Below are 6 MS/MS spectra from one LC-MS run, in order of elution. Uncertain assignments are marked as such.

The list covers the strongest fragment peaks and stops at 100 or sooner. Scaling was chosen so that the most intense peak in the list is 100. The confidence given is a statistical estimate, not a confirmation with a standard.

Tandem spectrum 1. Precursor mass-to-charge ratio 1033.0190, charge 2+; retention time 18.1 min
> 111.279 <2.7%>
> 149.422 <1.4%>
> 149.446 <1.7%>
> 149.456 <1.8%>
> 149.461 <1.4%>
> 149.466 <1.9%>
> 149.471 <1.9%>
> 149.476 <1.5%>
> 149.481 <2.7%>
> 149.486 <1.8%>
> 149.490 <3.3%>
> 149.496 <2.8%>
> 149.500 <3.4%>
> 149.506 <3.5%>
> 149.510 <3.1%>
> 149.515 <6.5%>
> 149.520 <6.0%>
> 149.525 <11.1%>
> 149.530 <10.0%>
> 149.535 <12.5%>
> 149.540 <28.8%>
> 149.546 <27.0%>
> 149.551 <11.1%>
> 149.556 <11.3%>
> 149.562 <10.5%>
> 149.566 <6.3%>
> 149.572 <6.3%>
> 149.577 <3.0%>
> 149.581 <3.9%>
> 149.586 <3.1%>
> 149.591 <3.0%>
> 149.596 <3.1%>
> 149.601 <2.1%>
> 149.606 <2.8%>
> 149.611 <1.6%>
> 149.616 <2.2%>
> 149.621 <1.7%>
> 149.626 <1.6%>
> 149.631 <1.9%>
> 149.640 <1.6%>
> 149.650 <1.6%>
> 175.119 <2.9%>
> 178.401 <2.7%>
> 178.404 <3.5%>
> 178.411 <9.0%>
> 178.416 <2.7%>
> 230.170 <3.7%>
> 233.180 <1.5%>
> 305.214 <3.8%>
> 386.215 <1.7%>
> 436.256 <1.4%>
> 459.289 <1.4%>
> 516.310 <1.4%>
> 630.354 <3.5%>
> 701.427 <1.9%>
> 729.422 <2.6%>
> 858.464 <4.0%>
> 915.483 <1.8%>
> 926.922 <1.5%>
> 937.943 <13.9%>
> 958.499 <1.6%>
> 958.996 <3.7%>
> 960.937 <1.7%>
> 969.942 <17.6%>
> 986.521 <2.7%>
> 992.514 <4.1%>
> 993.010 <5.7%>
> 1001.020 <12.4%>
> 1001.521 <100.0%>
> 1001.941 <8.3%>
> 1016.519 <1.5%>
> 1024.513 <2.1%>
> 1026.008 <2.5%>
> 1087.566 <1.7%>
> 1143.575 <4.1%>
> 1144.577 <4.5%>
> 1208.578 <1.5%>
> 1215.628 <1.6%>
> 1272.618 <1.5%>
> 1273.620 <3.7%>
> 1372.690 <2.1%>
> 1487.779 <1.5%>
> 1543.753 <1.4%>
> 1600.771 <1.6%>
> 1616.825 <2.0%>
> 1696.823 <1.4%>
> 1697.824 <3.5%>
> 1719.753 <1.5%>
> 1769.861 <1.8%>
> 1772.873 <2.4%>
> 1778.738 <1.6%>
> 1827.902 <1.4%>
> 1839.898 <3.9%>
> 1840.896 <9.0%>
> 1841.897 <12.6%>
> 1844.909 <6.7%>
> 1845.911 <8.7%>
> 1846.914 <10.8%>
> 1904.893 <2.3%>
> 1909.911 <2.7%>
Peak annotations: 175.119 y1, 305.214 tag ion, 386.215 y3-CH4SO, 459.289 b2, 516.310 b3, 630.354 b4, 701.427 a5, 729.422 b5, 858.464 b6, 915.483 b7, 986.521 b8, 1001.020 p-CH4SO 2+, 1024.513 p-NH3 2+, 1087.566 b9, 1143.575 y11-CH4SO, 1144.577 y11-CH4SO iso1, 1215.628 b10, 1272.618 y12-CH4SO
Putative peptide: [TMTpro]-PGGNVEGATQSLAEQM[Oxidation]R
Confidence: strong, 90%
Mass error: +0.2 ppm; Share of listed intensity explained: 10%; Cleavages seen: 10 of 16; From protein: Sequestosome-1 (SQSTM1, Q13501)

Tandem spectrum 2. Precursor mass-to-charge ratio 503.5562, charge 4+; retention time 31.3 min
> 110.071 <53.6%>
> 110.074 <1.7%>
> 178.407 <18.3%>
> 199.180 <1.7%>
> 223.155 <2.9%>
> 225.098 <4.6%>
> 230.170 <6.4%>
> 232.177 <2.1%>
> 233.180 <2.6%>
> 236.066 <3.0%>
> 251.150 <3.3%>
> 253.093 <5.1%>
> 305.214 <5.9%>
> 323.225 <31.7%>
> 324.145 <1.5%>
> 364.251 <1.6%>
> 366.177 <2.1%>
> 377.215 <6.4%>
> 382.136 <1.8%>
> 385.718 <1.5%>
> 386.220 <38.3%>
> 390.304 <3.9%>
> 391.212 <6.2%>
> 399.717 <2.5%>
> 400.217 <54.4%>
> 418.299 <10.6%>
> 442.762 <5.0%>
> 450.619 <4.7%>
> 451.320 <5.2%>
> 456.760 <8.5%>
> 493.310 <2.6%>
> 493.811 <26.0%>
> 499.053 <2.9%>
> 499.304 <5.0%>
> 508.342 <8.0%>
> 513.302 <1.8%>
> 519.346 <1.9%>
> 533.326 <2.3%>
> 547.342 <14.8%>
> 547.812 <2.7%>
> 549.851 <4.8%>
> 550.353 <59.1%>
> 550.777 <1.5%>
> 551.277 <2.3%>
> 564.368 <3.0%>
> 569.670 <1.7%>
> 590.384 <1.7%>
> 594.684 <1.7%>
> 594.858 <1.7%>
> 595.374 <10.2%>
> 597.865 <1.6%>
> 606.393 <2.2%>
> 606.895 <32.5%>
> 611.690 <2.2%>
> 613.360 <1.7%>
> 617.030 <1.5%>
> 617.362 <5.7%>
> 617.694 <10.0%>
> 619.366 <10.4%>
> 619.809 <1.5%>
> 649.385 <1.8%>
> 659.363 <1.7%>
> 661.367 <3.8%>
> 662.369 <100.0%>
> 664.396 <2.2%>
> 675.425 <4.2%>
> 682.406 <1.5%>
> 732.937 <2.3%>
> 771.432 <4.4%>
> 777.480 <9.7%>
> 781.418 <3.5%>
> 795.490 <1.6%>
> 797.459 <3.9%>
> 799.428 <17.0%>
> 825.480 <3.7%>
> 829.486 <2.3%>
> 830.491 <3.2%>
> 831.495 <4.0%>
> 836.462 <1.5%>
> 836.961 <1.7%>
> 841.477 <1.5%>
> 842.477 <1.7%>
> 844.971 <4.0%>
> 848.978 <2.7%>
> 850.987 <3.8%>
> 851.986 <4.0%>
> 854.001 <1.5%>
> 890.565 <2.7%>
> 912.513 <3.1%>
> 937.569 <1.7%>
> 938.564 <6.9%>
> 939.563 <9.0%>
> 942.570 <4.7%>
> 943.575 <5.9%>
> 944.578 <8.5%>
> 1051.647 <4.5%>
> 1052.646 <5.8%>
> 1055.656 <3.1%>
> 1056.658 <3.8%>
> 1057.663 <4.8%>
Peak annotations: 305.214 tag ion, 390.304 a1, 418.299 b1, 451.320 y1, 499.053 p-H2O 4+, 499.304 p-NH3 4+, 519.346 b2, 550.353 y4 2+, 606.895 y5 2+, 649.385 y3-H2O, 664.396 b6-NH3 2+, 771.432 a4, 781.418 b4-H2O, 797.459 y8 2+, 799.428 b4, 912.513 b5
Putative peptide: [TMTpro]-ITS[Phospho]ILK[TMTpro]ESK[TMTpro]
Confidence: strong, 90%
Mass error: +0.5 ppm; Share of listed intensity explained: 21%; Cleavages seen: 5 of 8; From protein: Dipeptidyl peptidase 8 (DPP8, Q6V1X1)

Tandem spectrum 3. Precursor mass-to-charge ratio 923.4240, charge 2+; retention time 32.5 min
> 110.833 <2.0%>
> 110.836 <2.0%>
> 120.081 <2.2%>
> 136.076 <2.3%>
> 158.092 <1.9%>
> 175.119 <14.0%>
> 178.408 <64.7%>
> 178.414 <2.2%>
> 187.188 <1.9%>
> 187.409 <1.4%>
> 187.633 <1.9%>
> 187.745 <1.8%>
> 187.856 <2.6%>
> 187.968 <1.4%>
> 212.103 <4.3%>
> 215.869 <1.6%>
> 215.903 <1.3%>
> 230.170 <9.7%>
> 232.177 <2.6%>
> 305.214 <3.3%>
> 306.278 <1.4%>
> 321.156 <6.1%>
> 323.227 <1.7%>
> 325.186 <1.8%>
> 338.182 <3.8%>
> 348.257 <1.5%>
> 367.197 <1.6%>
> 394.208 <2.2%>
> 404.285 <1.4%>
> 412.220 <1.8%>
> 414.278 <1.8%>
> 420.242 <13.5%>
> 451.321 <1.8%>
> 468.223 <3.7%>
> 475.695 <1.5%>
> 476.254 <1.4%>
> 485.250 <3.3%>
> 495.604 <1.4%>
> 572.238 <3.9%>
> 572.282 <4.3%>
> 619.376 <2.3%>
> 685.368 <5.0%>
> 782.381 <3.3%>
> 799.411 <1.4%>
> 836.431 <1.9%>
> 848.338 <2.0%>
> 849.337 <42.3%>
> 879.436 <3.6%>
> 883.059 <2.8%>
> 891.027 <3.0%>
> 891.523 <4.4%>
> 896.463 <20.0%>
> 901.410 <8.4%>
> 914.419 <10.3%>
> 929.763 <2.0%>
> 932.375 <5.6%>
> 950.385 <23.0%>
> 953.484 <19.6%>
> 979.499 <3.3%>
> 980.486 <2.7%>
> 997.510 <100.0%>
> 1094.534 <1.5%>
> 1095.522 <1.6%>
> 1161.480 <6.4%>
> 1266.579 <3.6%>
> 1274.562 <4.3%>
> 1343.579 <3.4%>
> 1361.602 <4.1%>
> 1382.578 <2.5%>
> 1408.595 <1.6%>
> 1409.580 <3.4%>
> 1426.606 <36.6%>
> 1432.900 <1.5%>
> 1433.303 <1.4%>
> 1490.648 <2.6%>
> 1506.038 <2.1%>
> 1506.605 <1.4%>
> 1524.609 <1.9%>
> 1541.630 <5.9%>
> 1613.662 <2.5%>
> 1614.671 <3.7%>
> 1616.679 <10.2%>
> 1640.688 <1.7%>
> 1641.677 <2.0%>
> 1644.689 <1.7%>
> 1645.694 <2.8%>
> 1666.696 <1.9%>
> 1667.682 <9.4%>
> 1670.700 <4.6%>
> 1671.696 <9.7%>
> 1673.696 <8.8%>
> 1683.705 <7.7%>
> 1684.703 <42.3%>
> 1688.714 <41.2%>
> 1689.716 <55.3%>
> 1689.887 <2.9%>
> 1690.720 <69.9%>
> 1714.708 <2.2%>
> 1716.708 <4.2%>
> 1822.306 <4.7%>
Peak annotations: 120.081 imm F, 136.076 imm Y, 158.092 y1-NH3, 175.119 y1, 212.103 PN internal, 305.214 tag ion, 321.156 y2-NH3, 325.186 PNL internal, 338.182 y2, 412.220 PNLS internal, 420.242 b1, 468.223 y3-NH3, 485.250 y3, 572.282 y4, 685.368 y5, 782.381 y6-NH3, 799.411 y6, 849.337 b5, 879.436 y7-NH3, 896.463 y7, 914.419 p-H2O 2+, 932.375 b6-H2O, 950.385 b6, 979.499 y8-H2O, 980.486 y8-NH3, 997.510 y8, 1094.534 y9-H2O, 1161.480 b8, 1266.579 y11, 1274.562 b9, 1343.579 b10-H2O, 1361.602 b10, 1408.595 y12-H2O, 1409.580 y12-NH3, 1426.606 y12, 1490.648 b11-H2O
Putative peptide: [TMTpro]-DC[Carbamidomethyl]N[Ammonia-loss]GDTPNLSFYR
Confidence: moderate, 70%

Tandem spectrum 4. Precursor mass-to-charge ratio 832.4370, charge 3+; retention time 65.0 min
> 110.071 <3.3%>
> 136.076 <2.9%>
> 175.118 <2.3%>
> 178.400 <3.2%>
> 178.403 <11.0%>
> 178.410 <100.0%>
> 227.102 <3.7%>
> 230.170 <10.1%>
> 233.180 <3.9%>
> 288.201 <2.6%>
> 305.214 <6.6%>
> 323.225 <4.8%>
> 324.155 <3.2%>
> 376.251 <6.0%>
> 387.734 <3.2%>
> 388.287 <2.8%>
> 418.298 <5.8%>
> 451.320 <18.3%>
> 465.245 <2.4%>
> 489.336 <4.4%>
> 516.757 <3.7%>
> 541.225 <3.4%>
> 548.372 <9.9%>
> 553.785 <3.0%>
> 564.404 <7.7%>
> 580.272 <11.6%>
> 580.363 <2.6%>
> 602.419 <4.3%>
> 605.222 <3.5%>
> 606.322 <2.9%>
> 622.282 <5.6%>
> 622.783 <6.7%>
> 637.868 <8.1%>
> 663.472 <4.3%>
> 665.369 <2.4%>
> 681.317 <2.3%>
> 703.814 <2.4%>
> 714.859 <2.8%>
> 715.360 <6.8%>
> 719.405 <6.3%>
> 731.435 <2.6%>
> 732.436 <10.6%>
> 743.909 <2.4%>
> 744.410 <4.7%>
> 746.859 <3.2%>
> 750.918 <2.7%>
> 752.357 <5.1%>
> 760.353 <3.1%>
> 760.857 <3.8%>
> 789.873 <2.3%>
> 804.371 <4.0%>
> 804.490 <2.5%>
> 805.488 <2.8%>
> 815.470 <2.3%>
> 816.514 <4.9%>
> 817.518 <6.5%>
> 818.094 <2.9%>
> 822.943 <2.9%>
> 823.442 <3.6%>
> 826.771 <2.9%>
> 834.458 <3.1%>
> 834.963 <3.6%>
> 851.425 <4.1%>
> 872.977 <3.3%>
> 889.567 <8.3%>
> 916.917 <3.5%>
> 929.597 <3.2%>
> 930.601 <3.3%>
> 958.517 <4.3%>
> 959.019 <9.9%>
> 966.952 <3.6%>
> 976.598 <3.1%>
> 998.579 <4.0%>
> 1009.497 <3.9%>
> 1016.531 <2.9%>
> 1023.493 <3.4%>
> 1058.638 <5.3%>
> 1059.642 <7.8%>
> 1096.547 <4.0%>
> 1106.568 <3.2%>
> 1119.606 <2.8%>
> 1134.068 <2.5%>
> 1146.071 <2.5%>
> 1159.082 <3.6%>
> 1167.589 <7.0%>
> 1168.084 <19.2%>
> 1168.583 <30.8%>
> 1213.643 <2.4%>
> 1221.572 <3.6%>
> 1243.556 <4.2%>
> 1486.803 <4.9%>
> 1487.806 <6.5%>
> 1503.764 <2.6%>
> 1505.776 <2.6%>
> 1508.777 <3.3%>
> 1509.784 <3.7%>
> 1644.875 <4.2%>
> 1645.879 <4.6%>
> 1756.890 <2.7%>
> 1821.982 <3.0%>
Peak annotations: 136.076 imm Y, 305.214 tag ion, 451.320 y1, 465.245 b1, 564.404 y2, 580.272 b2, 663.472 y3, 681.317 b3, 743.909 y10 2+, 752.357 b4, 822.943 y12 2+, 823.442 y12 2+ iso1, 851.425 b5, 889.567 y5, 958.517 y15 2+, 976.598 y6, 1009.497 b7, 1243.556 b9, 1486.803 y10, 1487.806 y10 iso1, 1644.875 y12, 1645.879 y12 iso1
Putative peptide: [TMTpro]-C[Carbamidomethyl]DTAVGTPDYISPEVLK[TMTpro] with a sodium ion in place of a proton (+21.982 Da); the site is not settled
Confidence: strong, 90%

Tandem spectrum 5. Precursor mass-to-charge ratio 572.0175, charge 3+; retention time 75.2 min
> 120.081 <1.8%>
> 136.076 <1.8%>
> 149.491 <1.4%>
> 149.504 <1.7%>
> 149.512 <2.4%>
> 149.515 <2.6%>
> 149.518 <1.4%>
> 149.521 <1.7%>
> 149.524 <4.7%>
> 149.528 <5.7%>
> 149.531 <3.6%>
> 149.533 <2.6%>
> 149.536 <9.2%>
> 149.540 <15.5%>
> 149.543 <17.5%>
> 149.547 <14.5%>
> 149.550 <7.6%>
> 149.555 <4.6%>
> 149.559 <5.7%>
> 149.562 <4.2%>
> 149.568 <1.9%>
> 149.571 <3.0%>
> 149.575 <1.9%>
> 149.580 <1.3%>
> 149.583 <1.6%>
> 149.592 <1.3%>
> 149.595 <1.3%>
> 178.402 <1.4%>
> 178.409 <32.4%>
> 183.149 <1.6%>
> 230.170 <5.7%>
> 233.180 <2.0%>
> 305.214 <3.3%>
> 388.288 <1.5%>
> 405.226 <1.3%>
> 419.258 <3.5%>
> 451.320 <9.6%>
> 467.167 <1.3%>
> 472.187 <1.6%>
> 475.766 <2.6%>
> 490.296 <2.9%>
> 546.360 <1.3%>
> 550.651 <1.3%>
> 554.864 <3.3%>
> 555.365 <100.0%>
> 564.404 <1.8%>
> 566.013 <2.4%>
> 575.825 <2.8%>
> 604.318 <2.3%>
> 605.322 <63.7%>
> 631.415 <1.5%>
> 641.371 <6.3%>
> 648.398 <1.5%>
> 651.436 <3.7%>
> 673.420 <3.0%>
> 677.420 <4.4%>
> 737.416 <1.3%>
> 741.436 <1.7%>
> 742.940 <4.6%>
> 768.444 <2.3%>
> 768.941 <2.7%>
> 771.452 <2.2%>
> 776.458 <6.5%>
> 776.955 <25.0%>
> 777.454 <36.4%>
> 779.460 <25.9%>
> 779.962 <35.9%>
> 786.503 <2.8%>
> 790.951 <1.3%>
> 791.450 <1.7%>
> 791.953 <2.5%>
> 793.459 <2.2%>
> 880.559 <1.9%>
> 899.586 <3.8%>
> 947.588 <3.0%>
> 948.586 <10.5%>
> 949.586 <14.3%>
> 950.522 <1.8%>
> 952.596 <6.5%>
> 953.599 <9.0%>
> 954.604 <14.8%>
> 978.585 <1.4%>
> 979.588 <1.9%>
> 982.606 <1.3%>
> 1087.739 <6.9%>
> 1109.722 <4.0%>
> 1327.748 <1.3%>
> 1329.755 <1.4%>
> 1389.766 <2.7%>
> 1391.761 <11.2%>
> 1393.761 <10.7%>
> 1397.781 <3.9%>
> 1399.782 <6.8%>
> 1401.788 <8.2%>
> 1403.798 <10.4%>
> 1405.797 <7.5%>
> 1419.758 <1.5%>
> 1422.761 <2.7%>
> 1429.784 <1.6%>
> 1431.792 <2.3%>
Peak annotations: no ion series assigned
Putative peptide: unassigned

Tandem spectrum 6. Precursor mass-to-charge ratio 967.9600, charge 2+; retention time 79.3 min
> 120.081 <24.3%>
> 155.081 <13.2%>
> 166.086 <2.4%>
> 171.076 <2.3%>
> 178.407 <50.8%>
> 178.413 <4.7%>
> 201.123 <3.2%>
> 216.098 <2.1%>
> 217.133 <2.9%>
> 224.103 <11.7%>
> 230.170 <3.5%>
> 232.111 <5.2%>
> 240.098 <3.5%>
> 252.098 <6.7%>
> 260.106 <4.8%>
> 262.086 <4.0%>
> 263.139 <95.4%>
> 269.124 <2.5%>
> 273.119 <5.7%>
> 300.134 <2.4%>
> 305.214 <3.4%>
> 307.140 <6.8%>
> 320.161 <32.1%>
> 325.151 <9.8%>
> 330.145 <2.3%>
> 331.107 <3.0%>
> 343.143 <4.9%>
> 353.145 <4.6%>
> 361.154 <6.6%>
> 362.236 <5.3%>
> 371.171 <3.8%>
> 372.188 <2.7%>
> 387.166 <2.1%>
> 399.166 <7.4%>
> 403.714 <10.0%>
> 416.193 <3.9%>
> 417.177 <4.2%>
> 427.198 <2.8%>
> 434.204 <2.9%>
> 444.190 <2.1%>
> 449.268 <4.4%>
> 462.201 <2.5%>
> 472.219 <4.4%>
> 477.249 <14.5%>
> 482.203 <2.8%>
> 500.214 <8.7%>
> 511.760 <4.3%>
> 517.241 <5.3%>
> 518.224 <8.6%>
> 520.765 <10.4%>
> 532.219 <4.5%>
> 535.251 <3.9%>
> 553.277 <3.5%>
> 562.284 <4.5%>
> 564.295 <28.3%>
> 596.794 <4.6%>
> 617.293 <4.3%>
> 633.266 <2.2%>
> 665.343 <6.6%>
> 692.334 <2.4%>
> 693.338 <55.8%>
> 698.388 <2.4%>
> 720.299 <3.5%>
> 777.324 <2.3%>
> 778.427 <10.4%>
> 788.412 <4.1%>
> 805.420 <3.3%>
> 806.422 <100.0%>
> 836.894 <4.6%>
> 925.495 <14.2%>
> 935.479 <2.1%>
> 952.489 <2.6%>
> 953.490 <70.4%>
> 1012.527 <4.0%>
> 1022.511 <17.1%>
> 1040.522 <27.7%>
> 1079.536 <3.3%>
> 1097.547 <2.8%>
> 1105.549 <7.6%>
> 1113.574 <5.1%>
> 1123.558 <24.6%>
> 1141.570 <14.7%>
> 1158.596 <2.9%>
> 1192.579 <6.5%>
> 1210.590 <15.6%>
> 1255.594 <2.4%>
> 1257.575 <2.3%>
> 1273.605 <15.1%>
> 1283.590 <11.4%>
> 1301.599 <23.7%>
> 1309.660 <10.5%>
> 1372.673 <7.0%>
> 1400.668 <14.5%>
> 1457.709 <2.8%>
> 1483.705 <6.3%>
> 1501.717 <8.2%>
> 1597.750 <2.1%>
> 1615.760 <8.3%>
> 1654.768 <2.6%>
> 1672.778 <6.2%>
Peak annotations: 120.081 imm F, 155.081 GP internal, 166.086 y1, 201.123 VT internal, 216.098 TN internal, 232.111 C[Carbamidomethyl]V-CO internal, 260.106 C[Carbamidomethyl]V internal, 262.086 TC[Carbamidomethyl] internal, 263.139 y2, 269.124 NGP internal, 273.119 TNG internal, 305.214 tag ion, 320.161 y3, 343.143 TC[Carbamidomethyl]V-H2O internal, 361.154 TC[Carbamidomethyl]V internal, 362.236 b1, 372.188 VTNG internal, 416.193 y4-H2O, 417.177 y4-NH3, 434.204 y4, 449.268 b2, 462.201 TC[Carbamidomethyl]VT internal, 517.241 y5-H2O, 518.224 y5-NH3, 535.251 y5, 564.295 b3, 617.293 y6-NH3, 665.343 a4, 693.338 b4, 777.324 y7-NH3, 778.427 a5, 788.412 b5-H2O, 806.422 b5, 925.495 a6, 935.479 b6-H2O, 953.490 b6, 1012.527 a7, 1022.511 b7-H2O, 1040.522 b7, 1113.574 a8, 1123.558 b8-H2O, 1141.570 b8, 1273.605 a9, 1283.590 b9-H2O, 1301.599 b9, 1372.673 a10, 1400.668 b10, 1483.705 b11-H2O, 1501.717 b11, 1597.750 b12-H2O, 1615.760 b12, 1654.768 b13-H2O, 1672.778 b13
Putative peptide: [TMTpro]-GSDELFSTC[Carbamidomethyl]VTNGPF
Confidence: very strong, 99%
Mass error: +0.1 ppm; Share of listed intensity explained: 73%; Cleavages seen: 14 of 14; From protein: Polypyrimidine tract-binding protein 1 (PTBP1, P26599)

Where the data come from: Species of origin: Homo sapiens. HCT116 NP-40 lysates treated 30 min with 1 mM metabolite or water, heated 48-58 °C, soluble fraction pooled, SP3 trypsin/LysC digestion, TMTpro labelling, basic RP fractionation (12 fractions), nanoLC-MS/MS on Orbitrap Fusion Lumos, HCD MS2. Recorded for this sample: strain: HCT116; material: cell lysate; extract: soluble fraction after 48-58 °C heat gradient; multiplexed treatments: water control, O-acetyl-ADP-ribose, ADP-ribose, nicotinamide, NAD, AMP (1 mM each). The peptides come from proteins digested with trypsin. Fragmentation was carried out by HCD, with Orbitrap Fusion Lumos as the instrument.